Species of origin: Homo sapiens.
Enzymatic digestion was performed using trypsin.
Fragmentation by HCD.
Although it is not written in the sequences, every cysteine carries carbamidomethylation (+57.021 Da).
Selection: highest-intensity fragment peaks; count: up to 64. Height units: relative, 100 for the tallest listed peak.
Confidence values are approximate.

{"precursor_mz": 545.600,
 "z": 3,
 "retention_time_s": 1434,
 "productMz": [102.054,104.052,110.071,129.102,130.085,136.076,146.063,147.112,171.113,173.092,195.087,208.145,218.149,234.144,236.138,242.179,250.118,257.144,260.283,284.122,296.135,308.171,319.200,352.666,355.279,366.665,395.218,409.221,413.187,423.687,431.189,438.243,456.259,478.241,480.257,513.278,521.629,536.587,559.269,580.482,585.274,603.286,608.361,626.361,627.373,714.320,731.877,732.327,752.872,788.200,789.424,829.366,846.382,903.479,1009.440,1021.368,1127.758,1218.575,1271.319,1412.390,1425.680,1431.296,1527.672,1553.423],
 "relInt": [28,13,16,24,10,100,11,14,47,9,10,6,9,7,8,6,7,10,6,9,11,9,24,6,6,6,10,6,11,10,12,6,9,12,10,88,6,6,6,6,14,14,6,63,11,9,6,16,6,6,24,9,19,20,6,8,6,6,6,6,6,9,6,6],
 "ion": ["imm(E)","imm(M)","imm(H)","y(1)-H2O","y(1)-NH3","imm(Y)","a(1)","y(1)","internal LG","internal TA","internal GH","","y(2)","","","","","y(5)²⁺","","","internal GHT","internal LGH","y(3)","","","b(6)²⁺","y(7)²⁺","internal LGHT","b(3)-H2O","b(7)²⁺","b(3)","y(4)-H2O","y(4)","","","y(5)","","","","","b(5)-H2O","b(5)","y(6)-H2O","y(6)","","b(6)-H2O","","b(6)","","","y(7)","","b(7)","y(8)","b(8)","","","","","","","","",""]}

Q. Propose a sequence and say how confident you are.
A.
* (ac)-MKETAENYLGHTAK, probability 0.99

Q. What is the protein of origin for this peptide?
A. Stress-70 protein, mitochondrial (HSPA9, P38646), residues 174 to 187.

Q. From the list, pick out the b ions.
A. b3, b5, b6, b7 and b8.

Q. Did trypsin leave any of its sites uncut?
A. The enzyme failed to cut after K2, giving a count of 1.